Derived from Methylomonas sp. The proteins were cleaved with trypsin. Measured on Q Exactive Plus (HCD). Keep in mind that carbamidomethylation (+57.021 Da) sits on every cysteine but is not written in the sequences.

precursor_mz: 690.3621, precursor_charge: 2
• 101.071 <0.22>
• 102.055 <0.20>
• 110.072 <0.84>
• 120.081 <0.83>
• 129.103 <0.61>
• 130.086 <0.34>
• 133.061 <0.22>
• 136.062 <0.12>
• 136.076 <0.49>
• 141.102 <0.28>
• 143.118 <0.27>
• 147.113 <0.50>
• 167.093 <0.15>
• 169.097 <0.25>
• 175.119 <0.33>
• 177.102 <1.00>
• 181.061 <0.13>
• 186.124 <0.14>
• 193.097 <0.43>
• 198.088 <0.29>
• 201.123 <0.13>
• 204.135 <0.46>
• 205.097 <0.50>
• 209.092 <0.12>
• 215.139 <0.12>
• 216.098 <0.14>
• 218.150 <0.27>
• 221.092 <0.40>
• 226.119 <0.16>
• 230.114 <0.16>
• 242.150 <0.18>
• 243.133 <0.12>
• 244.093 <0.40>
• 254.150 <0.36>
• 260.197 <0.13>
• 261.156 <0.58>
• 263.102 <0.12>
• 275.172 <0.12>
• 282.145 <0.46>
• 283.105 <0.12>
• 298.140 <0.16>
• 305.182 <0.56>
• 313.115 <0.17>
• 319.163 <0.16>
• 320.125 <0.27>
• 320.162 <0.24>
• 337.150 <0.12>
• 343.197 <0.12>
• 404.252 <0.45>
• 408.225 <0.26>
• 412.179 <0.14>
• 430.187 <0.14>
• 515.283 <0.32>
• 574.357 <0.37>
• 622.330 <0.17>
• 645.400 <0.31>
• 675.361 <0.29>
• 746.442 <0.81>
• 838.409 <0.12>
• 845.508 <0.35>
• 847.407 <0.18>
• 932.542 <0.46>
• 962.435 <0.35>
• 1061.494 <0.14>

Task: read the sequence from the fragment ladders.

For precursor m/z 690.3621 and charge 2+: neutral mass 1378.710 Da.

y fragments, read from the C-terminus, starting with one water and one proton (19.018):
y1 147.113: +128.095 = K
y2 218.150: +71.037 = A
y3 305.182: +87.032 = S
y4 404.252: +99.070 = V
y6 574.357: +170.105 = a gap (could be A + V, or G + L/I, in either order)
y7 645.400: +71.043 = A
y8 746.442: +101.042 = T
y9 845.508: +99.066 = V
y10 932.542: +87.034 = S
Gap from the last y ion to MH+: 447.17 = an unread stretch

b ions read from the N-terminal end; the starting point is a proton (1.007):
b2 205.097: +204.090 = a gap (could be F + G, in either order)
b3 320.125: +115.028 = D

Joining the ladders at b 320.125 and y 932.542: 128.06 = Q

These steps get as far as {204.090}DQSVTA{170.105}VSAK, leaving the gaps open.

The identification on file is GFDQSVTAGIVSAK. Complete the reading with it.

- GF: calculated 204.090, observed 204.090
- GI: calculated 170.106, observed 170.105
Its calculated mass is 1378.709 Da, and the precursor gives 1378.710.

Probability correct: 99%
Annotation: Q immonium = 101.071; F immonium = 120.081; y1-H2O = 129.103; y1-NH3 = 130.086; y1 = 147.113; a2 = 177.102; y2-NH3 = 201.123; b2 = 205.097; y2 = 218.150; internal TAG = 230.114; internal AGI = 242.150; y3 = 305.182; b3 = 320.125; internal TAGI = 343.197; y4 = 404.252; y6 = 574.357; y7 = 645.400; y8 = 746.442; y9 = 845.508; y10 = 932.542